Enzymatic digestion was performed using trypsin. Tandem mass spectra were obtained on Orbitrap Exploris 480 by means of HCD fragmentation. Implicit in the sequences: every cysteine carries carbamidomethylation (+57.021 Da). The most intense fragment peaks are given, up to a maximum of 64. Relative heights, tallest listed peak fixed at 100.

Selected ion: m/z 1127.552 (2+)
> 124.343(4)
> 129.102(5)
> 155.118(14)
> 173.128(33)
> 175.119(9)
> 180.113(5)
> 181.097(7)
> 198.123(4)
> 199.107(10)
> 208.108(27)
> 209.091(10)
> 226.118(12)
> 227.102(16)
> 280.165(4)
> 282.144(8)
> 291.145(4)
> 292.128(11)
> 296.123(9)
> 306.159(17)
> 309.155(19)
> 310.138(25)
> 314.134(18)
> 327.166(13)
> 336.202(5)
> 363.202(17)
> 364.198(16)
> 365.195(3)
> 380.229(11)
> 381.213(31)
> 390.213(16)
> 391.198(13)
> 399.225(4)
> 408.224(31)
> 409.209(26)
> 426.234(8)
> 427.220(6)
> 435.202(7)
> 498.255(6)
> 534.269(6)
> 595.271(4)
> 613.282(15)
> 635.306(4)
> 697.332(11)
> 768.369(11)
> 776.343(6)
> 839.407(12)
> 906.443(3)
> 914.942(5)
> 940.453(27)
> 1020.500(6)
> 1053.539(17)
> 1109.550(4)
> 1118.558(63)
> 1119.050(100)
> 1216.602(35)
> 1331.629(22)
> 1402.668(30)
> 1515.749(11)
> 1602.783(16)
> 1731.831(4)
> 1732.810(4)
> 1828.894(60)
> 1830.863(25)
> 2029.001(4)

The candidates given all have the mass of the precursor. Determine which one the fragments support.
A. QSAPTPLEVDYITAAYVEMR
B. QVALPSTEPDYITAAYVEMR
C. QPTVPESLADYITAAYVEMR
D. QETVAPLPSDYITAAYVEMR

C, sequence QPTVPESLADYITAAYVEMR.

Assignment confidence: 0.99
Peaks accounted for:
ion	m/z
y1+	175.119
int. PT-H2O	181.097
a2+	198.123
int. PT	199.107
b2-H2O+	208.108
b2-NH3+	209.091
b2+	226.118
int. PE	227.102
int. PES-H2O	296.123
y2+	306.159
b3-H2O+	309.155
b3-NH3+	310.138
int. PES	314.134
b3+	327.166
b4-H2O+	408.224
b4-NH3+	409.209
b4+	426.234
int. TVPE	427.220
y3+	435.202
int. PESLA	498.255
y4+	534.269
int. PESLAD	613.282
b6-NH3+	635.306
y5+	697.332
y6+	768.369
y7+	839.407
y16++	914.942
y8+	940.453
b10-H2O+	1020.500
y9+	1053.539
p-H2O++	1118.558
p-NH3++	1119.050
y10+	1216.602
y11+	1331.629
y12+	1402.668
y13+	1515.749
y14+	1602.783
y15+	1731.831
y18+	2029.001